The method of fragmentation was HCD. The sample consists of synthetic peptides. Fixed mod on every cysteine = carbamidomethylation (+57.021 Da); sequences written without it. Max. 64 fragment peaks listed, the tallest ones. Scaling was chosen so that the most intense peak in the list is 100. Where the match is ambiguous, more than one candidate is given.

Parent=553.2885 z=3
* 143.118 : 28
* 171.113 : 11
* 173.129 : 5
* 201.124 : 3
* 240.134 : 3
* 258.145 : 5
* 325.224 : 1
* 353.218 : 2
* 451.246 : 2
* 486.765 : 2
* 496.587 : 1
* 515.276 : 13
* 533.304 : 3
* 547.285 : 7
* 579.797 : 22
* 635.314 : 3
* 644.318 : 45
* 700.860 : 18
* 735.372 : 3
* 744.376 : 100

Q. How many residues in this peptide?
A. The peptide is 16 residues long.

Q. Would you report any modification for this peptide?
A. No modifications to list.

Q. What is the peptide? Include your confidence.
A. GISLEEGARPDVSATR - 0.99

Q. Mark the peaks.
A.
y5: 533.30
y8++: 451.25
y9++: 486.77
y10++: 515.28
y11++: 579.80
y12++: 644.32
y13++: 700.86
y14++: 744.38
y14+++: 496.59
b2: 171.11
b3: 258.15
y12-H2O++: 635.31
y14-H2O++: 735.37
b3-H2O: 240.13
b4-H2O: 353.22
a2: 143.12
prec-H2O+++: 547.29
int IS-CO: 173.13
int IS: 201.12